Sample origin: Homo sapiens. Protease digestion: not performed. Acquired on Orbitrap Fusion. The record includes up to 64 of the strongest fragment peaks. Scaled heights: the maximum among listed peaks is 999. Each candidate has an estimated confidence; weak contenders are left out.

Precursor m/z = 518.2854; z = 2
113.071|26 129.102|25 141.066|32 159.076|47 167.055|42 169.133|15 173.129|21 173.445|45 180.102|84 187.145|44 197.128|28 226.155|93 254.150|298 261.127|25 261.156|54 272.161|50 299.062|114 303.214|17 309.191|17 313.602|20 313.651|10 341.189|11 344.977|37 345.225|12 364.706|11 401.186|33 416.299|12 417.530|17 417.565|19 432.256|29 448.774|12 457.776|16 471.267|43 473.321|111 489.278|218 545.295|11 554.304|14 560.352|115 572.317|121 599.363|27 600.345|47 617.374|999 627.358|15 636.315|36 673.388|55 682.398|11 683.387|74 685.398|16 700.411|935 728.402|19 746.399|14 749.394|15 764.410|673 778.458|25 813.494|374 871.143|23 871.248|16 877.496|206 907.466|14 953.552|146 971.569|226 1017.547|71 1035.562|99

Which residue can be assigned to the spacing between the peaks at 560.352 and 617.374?
The gap amounts to 57.022; the matching residue is glycine (G) at residue mass 57.021.

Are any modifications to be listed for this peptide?
Yep: oxidation on M4.

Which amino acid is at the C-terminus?
K, that is, lysine.

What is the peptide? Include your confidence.
GTLM[Oxidation]GSGLRK
Match probability: 0.99

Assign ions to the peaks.
303.214 is y2, 416.299 is y3, 473.321 is y4, 560.352 is y5, 617.374 is y6, 309.191 is y6++, 764.410 is y7, 877.496 is y8, 159.076 is b2, 272.161 is b3, 129.102 is y1-H2O, 599.363 is y6-H2O, 600.345 is y6-NH3, 700.411 is y7-CH4SO, 746.399 is y7-H2O, 813.494 is y8-CH4SO, 141.066 is b2-H2O, 254.150 is b3-H2O, 401.186 is b4-H2O, 1035.562 is p, 261.127 is int LM[Oxidation]

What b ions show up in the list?
b2 and b3.

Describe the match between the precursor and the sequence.
A theoretical m/z of 518.2844 puts the error at +1.9 ppm.

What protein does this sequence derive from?
Mitochondrial potassium channel ATP-binding subunit (ABCB8, Q9NUT2), residues 309 to 318.

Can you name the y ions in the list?
y2, y3, y4, y5, y6, y7 and y8.